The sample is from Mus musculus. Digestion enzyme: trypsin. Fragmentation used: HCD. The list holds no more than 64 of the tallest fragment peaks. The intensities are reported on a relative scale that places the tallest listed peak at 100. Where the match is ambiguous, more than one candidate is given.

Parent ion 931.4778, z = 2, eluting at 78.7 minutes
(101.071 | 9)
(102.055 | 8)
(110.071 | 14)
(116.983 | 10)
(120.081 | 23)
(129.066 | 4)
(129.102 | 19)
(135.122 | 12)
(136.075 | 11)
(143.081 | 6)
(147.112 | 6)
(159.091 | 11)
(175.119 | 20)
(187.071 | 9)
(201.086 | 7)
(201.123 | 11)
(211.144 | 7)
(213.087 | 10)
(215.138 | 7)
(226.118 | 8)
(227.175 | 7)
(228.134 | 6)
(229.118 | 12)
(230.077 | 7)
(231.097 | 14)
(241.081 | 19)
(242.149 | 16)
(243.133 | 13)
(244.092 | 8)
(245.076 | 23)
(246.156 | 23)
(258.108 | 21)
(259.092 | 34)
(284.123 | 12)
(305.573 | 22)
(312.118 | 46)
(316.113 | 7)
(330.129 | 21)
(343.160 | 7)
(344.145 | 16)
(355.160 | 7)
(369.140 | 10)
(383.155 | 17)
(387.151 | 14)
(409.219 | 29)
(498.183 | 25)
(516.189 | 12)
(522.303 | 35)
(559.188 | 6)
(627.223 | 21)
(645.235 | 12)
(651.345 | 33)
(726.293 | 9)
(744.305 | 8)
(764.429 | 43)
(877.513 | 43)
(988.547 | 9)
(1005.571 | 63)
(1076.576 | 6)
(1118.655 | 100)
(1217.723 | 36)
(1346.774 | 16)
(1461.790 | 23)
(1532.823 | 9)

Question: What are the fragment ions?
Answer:
y1+ +R 175.119
y2+ +A 246.156
y3+ +Y 409.219
y4+ +L 522.303
y5+ +E 651.345
y6+ +L 764.429
y7+ +I 877.513
y8+ +Q 1005.571
y9+ +L 1118.655
y10+ +V 1217.723
y11+ +E 1346.774
y12+ +D 1461.790
y13+ +A 1532.823
b2+ +EE 259.092
b3+ +A 330.129
b5+ +AD 516.189
b6+ +E 645.235
b7+ +V 744.305
y8-NH3+ 988.547
b2-H2O+ 241.081
b3-H2O+ 312.118
b4-H2O+ 383.155
b5-H2O+ 498.183
b6-H2O+ 627.223
b7-H2O+ 726.293
a1+ 102.055
a2+ 231.097
int(AA) 143.081
int(AD) 187.071
int(EA) 201.086
int(EV-CO) 201.123
int(LE-CO) 215.138
int(IL) 227.175
int(EV) 229.118
int(LQ) 242.149
int(LE) 243.133
int(DE) 245.076
int(AAD) 258.108
int(ADE) 316.113
int(DEV) 344.145
int(EAAD) 387.151
Imm-Q 101.071
Imm-Y 136.075

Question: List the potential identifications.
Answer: EEAADEVLQILELYAR
How sure: near certain

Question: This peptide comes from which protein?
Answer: Bifunctional glutamate/proline--tRNA ligase (Eprs1, Q8CGC7), residues 1180 to 1195.

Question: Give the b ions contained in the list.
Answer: b2, b3, b5, b6 and b7.

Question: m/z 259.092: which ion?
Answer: The peak at m/z 259.092 is assigned to b2+, which represents the first 2 residues (EE), charge 1+.